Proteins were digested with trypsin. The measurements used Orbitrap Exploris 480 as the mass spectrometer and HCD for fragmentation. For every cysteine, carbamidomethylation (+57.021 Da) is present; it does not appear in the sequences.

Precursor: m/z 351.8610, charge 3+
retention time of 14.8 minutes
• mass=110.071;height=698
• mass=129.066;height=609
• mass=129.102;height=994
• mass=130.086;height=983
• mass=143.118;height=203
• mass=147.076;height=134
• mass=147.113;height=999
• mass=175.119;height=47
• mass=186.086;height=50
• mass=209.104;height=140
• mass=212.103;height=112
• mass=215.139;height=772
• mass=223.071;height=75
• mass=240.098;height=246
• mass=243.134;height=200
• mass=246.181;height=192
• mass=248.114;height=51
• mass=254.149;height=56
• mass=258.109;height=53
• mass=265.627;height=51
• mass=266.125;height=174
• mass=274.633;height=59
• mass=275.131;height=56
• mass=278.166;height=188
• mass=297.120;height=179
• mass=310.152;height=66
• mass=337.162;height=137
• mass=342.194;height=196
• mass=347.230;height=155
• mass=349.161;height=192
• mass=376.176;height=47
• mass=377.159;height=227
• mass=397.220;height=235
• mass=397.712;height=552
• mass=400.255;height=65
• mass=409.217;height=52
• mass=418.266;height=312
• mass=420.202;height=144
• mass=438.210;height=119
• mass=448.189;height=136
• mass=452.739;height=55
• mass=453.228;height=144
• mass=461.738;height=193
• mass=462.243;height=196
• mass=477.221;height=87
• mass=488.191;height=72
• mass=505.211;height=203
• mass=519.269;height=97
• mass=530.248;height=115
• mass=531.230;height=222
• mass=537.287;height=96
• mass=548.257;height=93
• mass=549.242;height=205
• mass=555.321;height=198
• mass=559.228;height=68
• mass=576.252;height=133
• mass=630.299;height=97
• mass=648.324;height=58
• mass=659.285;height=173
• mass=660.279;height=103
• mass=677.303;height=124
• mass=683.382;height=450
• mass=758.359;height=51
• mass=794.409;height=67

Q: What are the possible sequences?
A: LEQGAHATVK, 99%

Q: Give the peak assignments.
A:
* 147.11 = y1
* 129.10 = y1-H2O
* 130.09 = y1-NH3
* 215.14 = a2
* 110.07 = H immonium
* 129.07 = GA internal
* 397.71 = y8-NH3++
* 683.38 = y7
* 418.27 = y4
* 240.10 = EQ-H2O internal
* 397.22 = y8-H2O++
* 243.13 = b2
* 555.32 = y5
* 462.24 = y9-H2O++ M+1
* 342.19 = y7++
* 461.74 = y9-H2O++
* 246.18 = y2
* 278.17 = y5++
* 266.13 = GAH internal
* 347.23 = y3
* 209.10 = AH internal
* 337.16 = GAHA internal
* 794.41 = y8-NH3
* 310.15 = HAT internal
* 400.26 = y4-H2O
* 258.11 = EQ internal
* 409.22 = HATV internal
* 186.09 = QG internal

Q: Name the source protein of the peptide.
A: Bacterioferritin (bfr, Q1LRU2), residues 93 to 102.

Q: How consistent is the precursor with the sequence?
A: The error is -0.3 ppm, given a calculated m/z of 351.8611.

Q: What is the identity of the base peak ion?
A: Peak m/z 147.113 -> y1: the last residue (K), charge 1+.

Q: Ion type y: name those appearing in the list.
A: y1, y2, y3, y4, y5 and y7.